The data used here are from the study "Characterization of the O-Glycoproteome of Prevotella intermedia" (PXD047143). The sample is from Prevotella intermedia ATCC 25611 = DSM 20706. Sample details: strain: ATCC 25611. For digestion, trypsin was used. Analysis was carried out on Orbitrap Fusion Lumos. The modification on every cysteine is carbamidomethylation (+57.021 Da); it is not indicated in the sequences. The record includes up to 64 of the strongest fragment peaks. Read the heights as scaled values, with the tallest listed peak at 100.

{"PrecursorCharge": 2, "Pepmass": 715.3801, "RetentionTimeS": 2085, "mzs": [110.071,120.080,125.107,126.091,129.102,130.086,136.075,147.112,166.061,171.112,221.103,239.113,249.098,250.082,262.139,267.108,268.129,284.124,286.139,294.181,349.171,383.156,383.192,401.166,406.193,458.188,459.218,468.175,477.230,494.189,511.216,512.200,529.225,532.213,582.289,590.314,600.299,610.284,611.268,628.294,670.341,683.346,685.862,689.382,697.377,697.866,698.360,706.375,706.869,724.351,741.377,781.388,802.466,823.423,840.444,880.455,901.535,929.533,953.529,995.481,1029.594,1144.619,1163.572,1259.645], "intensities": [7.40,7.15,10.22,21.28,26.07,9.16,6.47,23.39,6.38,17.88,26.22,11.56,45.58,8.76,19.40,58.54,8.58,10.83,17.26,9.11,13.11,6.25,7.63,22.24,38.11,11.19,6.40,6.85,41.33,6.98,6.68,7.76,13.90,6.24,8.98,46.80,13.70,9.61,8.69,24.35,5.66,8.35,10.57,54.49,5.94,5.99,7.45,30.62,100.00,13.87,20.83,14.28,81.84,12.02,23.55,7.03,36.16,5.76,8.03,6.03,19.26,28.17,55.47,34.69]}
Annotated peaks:
m/z 147.112: y1
m/z 262.139: y2
m/z 349.171: y3
m/z 406.193: y4
m/z 477.230: y5
m/z 590.314: y6
m/z 689.382: y7
m/z 802.466: y8
m/z 901.535: y9
m/z 1029.594: y10
m/z 1144.619: y11
m/z 1259.645: y12
m/z 171.112: b1
m/z 286.139: b2
m/z 401.166: b3
m/z 529.225: b4
m/z 628.294: b5
m/z 741.377: b6
m/z 840.444: b7
m/z 953.529: b8
m/z 129.102: y1-18
m/z 130.086: y1-17
m/z 459.218: y5-18
m/z 268.129: b2-18
m/z 383.156: b3-18
m/z 511.216: b4-18
m/z 512.200: b4-17
m/z 610.284: b5-18
m/z 611.268: b5-17
m/z 724.351: b6-17
m/z 823.423: b7-17
m/z 600.299: a5
m/z 706.375: p-18^2
m/z 706.869: p-17^2
m/z 458.188: internal DDQV
Possible sequences: {"(ac)-KDDQVIVLAGSDK": "90%"}
Molecular formula: C61H104N16O23
Mass error: -0.3 ppm
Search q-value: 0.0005
Protein: Large ribosomal subunit protein uL24 (rplX, A0A0S3UJ97)
Protein's organism: Prevotella intermedia
Stretches of unproven order: none